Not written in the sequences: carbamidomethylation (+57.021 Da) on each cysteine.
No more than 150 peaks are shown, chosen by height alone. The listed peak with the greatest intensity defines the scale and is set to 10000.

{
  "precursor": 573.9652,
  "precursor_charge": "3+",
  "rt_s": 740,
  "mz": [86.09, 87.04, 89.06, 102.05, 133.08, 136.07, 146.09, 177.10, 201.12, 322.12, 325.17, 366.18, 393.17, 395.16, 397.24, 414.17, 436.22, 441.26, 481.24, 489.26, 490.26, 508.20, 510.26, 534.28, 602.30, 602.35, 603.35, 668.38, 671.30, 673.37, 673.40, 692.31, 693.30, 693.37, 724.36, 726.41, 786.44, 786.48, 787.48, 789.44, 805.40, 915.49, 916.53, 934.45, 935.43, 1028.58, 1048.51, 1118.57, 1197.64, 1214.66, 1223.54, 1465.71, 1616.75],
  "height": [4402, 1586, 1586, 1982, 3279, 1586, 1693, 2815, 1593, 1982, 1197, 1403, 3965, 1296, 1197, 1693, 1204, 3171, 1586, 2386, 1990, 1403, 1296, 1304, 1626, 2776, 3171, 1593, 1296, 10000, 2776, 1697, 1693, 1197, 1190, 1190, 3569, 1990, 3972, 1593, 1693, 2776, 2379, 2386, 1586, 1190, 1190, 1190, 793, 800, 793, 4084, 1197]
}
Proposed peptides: {"SAYALN[+0.9840]ALELALNDLK": "70%", "something unlisted": "30%"}
Peak annotations:
y4	489.26
y5	602.35
y6	673.37
y7	786.48
y8	915.49
y9	1028.58
y11	1214.66
b7	692.31
b8	805.40
b9	934.45
b11	1118.57
y11-NH3	1197.64
Imm-L/I	86.09
Imm-E	102.05

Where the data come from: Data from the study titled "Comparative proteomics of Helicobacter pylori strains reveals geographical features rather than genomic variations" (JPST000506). Experimental condition: organism: Helicobacter pylori. For digestion, trypsin was used.